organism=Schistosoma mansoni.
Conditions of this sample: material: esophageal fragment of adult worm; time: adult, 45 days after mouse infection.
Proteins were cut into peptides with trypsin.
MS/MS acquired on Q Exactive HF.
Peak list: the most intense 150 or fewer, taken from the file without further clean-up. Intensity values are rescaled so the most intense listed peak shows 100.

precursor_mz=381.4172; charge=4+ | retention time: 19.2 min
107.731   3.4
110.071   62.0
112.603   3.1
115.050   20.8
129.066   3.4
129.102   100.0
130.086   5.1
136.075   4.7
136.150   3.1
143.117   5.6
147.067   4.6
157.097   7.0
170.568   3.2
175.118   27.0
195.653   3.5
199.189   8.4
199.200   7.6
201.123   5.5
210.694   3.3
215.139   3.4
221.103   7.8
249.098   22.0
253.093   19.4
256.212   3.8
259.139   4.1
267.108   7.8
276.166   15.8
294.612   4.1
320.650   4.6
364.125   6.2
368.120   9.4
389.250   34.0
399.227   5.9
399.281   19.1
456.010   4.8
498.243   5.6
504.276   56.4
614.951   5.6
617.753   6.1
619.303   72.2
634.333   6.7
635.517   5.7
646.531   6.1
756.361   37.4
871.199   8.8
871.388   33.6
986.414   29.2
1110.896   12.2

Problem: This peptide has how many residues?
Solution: Number of residues: 14.

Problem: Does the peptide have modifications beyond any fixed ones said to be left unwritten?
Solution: None.

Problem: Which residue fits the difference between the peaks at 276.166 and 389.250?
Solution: A gap of 113.084 fits leucine or isoleucine (L/I), residue mass 113.084.

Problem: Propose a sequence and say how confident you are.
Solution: GGGVEHDDHDDITR
Estimated confidence: 99%
Competing matches: none

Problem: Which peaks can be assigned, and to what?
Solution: int(GV-CO) (129.102) | y5 (619.303) | imm. H (110.071) | y4 (504.276) | y6 (756.361) | y3 (389.250) | y7 (871.388) | y8 (986.414) | y1 (175.118) | int(EH-H2O) (249.098) | b2 (115.050) | int(HD) (253.093) | y2 (276.166) | int(HDD) (368.120) | int(EH) (267.108) | int(GV) (157.097) | y10-H2O 2+ (617.753) | y2-NH3 (259.139) | int(IT) (215.139)

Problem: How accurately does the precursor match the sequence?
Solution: The error is -3.1 ppm relative to the theoretical m/z of 381.4184.

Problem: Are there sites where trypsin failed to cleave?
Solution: Count: 0.

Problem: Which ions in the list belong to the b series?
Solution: b2.

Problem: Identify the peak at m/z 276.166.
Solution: m/z 276.166 represents y2, namely the last 2 residues (TR), charge 1+.